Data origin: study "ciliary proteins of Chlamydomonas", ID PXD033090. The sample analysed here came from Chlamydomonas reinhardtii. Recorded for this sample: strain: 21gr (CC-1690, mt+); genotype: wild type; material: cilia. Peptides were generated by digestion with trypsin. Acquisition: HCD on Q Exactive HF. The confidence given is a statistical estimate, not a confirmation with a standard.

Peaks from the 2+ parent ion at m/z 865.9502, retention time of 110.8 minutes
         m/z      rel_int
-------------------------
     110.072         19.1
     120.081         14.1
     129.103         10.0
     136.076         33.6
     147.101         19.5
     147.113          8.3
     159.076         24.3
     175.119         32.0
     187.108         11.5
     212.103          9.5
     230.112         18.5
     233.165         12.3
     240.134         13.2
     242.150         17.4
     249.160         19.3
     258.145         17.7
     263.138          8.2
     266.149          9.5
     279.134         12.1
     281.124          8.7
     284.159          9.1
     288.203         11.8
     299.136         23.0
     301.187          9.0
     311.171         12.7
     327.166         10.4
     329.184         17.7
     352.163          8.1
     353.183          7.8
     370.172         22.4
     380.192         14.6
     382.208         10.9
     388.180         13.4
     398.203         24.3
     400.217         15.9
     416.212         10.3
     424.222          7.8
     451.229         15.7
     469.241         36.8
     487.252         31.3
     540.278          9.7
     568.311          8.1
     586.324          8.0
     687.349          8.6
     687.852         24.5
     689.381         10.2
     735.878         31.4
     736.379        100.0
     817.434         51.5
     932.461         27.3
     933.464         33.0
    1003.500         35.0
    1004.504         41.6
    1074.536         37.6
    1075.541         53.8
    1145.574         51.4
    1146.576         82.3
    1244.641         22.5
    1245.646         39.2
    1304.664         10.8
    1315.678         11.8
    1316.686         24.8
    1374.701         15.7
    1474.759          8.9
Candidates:
1) SAVSAAVAAADGAC[Carbamidomethyl]LQLR 99%
Mods: carbamidomethylation on C14
Formula: C71H123N23O25S
Calculated monoisotopic mass: 1729.8781 Da
Precursor error: +4.5 ppm
Share of listed intensity explained: 42%
Bond coverage: 12 of 17
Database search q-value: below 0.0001
Source protein: Flagellar-associated protein 172 (FAP172, A0A0A1GYE8)
Location: 791-808
Species: Chlamydomonas reinhardtii
Precursor neutral mass: 1729.886 Da
Order not shown by the fragments: S1-A2, S4-A5, G12-A13, C14-Q16
Fragment annotation: 175.119 -> y1, 288.203 -> y2, 689.381 -> y5, 817.434 -> y7, 932.461 -> y8, 1003.500 -> y9, 1074.536 -> y10, 1145.574 -> y11, 1244.641 -> y12, 1315.678 -> y13, 159.076 -> b2, 258.145 -> b3, 416.212 -> b5, 487.252 -> b6, 586.324 -> b7, 240.134 -> b3-H2O, 327.166 -> b4-H2O, 398.203 -> b5-H2O, 469.241 -> b6-H2O, 568.311 -> b7-H2O, 212.103 -> internal SAA-H2O, 230.112 -> internal SAA, 242.150 -> internal AAV, 329.184 -> internal AVSA, 1004.504 -> y9 M+1